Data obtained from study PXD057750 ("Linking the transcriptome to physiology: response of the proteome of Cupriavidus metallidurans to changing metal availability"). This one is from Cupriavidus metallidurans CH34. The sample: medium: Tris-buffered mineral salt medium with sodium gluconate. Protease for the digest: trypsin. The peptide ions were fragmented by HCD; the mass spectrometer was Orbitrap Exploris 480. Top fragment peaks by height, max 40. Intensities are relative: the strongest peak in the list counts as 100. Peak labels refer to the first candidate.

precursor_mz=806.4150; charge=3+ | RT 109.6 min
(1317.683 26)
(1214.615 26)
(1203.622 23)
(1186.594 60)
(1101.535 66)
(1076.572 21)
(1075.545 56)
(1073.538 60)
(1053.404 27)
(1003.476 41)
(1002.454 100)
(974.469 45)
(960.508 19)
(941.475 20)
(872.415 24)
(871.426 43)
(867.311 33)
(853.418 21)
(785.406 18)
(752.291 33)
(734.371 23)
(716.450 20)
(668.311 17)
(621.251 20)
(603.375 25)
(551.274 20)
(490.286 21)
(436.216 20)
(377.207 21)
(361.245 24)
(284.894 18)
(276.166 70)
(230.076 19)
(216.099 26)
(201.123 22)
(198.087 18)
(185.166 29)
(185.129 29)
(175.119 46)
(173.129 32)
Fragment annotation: a2 (173.129), b2 (201.123), y3 (361.245), b9^2 (436.216), y4 (490.286), b11^2 (551.274), y5 (603.375), y6 (716.450), b9-H2O (853.418), b9 (871.426), y8 (960.508), a10 (974.469), b10 (1002.454), a11 (1073.538), y9 (1075.545), b11 (1101.535), y10-NH3 (1186.594), y10 (1203.622), b12 (1214.615)
Sequence: LSRPSGEGSMVLQDEDILETIK, probability 0.99
PTMs: none
Formula: C102H173N27O38S
Monoisotopic mass: 2416.2156 Da
Precursor error: +3.1 ppm
Share of listed intensity explained: 55%
Bonds covered: 11 of 21
Precursor neutral mass: 2416.223 Da
Order taken from the database: L1-S2, R3-S9, E15-D16, T20-K22